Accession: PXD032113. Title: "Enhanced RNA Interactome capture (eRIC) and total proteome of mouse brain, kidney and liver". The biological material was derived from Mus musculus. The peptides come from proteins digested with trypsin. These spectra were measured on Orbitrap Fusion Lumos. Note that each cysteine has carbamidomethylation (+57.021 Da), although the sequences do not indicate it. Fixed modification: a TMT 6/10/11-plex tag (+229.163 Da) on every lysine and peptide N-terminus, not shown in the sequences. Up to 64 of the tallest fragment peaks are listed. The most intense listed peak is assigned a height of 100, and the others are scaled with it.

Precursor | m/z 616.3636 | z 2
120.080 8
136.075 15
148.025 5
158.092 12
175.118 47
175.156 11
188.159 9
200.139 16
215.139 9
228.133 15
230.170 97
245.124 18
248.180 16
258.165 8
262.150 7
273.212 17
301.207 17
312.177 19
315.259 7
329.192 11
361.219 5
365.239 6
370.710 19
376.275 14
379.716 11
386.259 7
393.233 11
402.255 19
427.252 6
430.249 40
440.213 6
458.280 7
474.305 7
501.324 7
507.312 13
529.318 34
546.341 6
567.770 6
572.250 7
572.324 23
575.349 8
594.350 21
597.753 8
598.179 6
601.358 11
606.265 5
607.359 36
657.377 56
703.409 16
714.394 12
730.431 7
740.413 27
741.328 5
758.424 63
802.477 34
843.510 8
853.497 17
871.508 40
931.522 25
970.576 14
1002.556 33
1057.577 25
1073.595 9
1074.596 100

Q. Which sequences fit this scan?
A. AEVQTLVSR [99%]

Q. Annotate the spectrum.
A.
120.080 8 ?
136.075 15 ?
148.025 5 ?
158.092 12 y1-NH3+
175.118 47 y1+
175.156 11 ?
188.159 9 ?
200.139 16 VQ-CO internal
215.139 9 TL internal
228.133 15 VQ internal
230.170 97 cleaved tag
245.124 18 y2-NH3+
248.180 16 ?
258.165 8 ?
262.150 7 y2+
273.212 17 a1+
301.207 17 b1+
312.177 19 ?
315.259 7 ?
329.192 11 ?
361.219 5 y3+
365.239 6 ?
370.710 19 ?
376.275 14 ?
379.716 11 ?
386.259 7 ?
393.233 11 y7-NH3++
402.255 19 a2+
427.252 6 ?
430.249 40 b2+
440.213 6 ?
458.280 7 ?
474.305 7 y4+
501.324 7 a3+
507.312 13 ?
529.318 34 b3+
546.341 6 ?
567.770 6 ?
572.250 7 ?
572.324 23 ?
575.349 8 y5+
594.350 21 ?
597.753 8 ?
598.179 6 ?
601.358 11 ?
606.265 5 ?
607.359 36 precursor-H2O++
657.377 56 b4+
703.409 16 y6+
714.394 12 ?
730.431 7 a5+
740.413 27 b5-H2O+
741.328 5 ?
758.424 63 b5+
802.477 34 y7+
843.510 8 a6+
853.497 17 b6-H2O+
871.508 40 b6+
931.522 25 y8+
970.576 14 b7+
1002.556 33 ?
1057.577 25 ?
1073.595 9 ?
1074.596 100 ?